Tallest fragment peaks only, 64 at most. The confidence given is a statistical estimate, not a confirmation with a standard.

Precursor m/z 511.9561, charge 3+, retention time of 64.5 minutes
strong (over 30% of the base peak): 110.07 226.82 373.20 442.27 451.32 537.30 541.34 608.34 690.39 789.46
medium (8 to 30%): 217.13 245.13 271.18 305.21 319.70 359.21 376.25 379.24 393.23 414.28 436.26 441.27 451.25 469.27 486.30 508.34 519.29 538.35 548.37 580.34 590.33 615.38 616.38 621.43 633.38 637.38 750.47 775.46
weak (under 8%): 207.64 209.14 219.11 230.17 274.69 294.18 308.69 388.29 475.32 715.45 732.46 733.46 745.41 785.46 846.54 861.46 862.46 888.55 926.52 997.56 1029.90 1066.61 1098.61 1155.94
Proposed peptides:
  (tmtpro)-MTAHVGFPTLR | 99%
Formula: C63[13C]7H113N17[15N]2O17S
Calculated mass: 1532.8458 Da
Share of listed intensity explained: 52%
Observed mass: 1532.846 Da
Peaks accounted for:
608.34  b3
690.39  y6
110.07  Imm-H
789.46  y7
373.20  b4++
537.30  b2
217.13  FP-CO internal
486.30  y4
245.13  FP internal
580.34  a3
305.21  intact tag
436.26  b1
271.18  y2-NH3
469.27  y4-NH3
451.25  b6++
590.33  b3-H2O
519.29  b2-H2O
926.52  y8
745.41  b4
1098.61  y10
997.56  y9

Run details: Cleavage enzyme: trypsin. Instrument for these spectra: Orbitrap Fusion Lumos.